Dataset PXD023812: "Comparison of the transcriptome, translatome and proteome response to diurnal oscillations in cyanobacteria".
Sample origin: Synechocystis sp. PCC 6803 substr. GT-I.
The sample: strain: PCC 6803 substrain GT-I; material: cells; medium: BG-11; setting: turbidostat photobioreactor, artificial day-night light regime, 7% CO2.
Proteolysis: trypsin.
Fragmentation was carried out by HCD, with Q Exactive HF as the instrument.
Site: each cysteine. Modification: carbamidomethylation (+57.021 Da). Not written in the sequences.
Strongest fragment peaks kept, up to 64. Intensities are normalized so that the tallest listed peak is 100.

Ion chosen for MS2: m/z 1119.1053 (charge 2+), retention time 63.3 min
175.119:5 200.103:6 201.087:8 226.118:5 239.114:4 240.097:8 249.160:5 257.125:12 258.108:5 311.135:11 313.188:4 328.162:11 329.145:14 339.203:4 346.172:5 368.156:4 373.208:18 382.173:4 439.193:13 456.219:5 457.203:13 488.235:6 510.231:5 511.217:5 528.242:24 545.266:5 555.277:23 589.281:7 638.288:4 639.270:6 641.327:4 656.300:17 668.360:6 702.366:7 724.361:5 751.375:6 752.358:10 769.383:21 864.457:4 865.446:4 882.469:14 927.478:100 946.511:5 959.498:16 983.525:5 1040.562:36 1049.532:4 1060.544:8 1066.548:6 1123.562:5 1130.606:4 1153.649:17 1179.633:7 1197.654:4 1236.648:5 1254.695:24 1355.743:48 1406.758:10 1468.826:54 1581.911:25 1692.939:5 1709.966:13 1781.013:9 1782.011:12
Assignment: AEQQAQILTTLLPQLTDPEK, 0.99
Modified residues: none; Formula: C98H165N25O34; Precursor error: +0.4 ppm; Matched intensity: 87%; Backbone bonds with an ion: 15 of 19; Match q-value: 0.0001; Species: Synechocystis sp.; Observed mass: 2236.196 Da
Labelled peaks:
175.119 5 ?
200.103 6 int(QA)
201.087 8 b2
226.118 5 int(PQ)
239.114 4 ?
240.097 8 int(EQ-H2O)
249.160 5 ?
257.125 12 int(QQ)
258.108 5 int(EQ)
311.135 11 b3-H2O
313.188 4 int(AQI)
328.162 11 int(QQA)
329.145 14 b3
339.203 4 int(LPQ)
346.172 5 ?
368.156 4 ?
373.208 18 y3
382.173 4 ?
439.193 13 b4-H2O
456.219 5 int(QQAQ)
457.203 13 b4
488.235 6 y4
510.231 5 b5-H2O
511.217 5 b5-NH3
528.242 24 b5
545.266 5 ?
555.277 23 int(PQLTD)
589.281 7 y5
638.288 4 b6-H2O
639.270 6 b6-NH3
641.327 4 ?
656.300 17 b6
668.360 6 ?
702.366 7 y6
724.361 5 ?
751.375 6 b7-H2O
752.358 10 b7-NH3
769.383 21 b7
864.457 4 b8-H2O
865.446 4 b8-NH3
882.469 14 b8
927.478 100 y8
946.511 5 ?
959.498 16 ?
983.525 5 b9
1040.562 36 y9
1049.532 4 ?
1060.544 8 ?
1066.548 6 b10-H2O
1123.562 5 ?
1130.606 4 ?
1153.649 17 y10
1179.633 7 b11-H2O
1197.654 4 b11
1236.648 5 ?
1254.695 24 y11
1355.743 48 y12
1406.758 10 ?
1468.826 54 y13
1581.911 25 y14
1692.939 5 y15-NH3
1709.966 13 y15
1781.013 9 y16
1782.011 12 y16 iso1